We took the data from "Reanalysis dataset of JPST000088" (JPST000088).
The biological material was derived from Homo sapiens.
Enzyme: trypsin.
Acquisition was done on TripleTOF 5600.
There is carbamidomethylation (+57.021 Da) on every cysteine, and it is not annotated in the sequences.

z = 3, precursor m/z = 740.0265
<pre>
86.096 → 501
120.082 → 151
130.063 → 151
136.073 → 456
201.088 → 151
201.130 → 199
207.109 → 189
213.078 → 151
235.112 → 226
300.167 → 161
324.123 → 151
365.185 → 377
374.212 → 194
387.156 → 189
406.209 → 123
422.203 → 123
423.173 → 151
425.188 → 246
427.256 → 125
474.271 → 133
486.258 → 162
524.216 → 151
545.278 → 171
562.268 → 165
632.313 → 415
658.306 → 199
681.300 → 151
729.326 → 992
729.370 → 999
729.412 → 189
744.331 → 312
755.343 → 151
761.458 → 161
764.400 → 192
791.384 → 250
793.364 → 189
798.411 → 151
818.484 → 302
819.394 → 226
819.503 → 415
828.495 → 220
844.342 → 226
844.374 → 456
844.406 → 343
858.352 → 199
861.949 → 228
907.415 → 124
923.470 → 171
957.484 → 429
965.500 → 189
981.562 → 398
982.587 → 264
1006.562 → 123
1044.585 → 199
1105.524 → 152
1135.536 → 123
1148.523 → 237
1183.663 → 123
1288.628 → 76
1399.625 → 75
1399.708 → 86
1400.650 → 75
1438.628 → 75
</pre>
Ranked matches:
* AYADEVAVAEELLDPEEAQR [0.90]
Elemental formula: C95H148N24O37; Theoretical neutral mass: 2217.0437 Da; Mass error: +6.3 ppm; Share of listed intensity explained: 33%; Backbone bonds with an ion: 8 of 19; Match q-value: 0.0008; Protein match: Plexin-D1 (PLXND1, Q9Y4D7); Order not fixed by the main ion series: A1-Y2, A3-V8, A9-E11, A18-R20
Fragment assignments: [(86.096, "Imm-L/I"), (136.073, "Imm-Y"), (207.109, "a2"), (235.112, "b2"), (365.185, "y6^2"), (374.212, "y3"), (632.313, "y5"), (729.370, "y6"), (819.394, "b8"), (844.374, "y7"), (957.484, "y8"), (1148.523, "b11"), (1399.708, "y12")]